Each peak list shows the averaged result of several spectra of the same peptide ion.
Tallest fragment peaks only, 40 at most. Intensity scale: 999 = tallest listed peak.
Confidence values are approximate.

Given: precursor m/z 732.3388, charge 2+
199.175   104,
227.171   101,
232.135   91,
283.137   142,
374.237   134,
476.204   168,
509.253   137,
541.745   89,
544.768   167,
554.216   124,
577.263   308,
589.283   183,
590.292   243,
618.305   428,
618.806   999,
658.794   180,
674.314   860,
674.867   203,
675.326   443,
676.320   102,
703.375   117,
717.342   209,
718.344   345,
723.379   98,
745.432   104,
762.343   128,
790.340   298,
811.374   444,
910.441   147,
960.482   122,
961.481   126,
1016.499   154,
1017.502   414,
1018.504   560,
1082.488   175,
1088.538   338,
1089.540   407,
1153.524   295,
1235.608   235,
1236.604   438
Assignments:
- 577.26: y4
- 674.31: y5 +P
- 811.37: y6 +H
- 910.44: y7 +V
- 1082.49: y9 +GD
- 541.75: y9++
- 1153.52: y10 +A
- 658.79: y11++ +Y
- 554.22: b5
- 790.34: b7 +VH
- 283.14: a2
- 762.34: a7
- 675.33: y5 13C
- 676.32: y5 13C2
Suggested sequence: FYAGDVHPESWR
Certainty: confident, 99%
Formula: C68H90N18O19
Calculated mass: 1462.6630 Da
Explained intensity: 36%
Bonds covered: 7 of 11
Order taken from the database: G4-D5, E9-R12

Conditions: organism=Zea mays. Fragmentation was done with CID.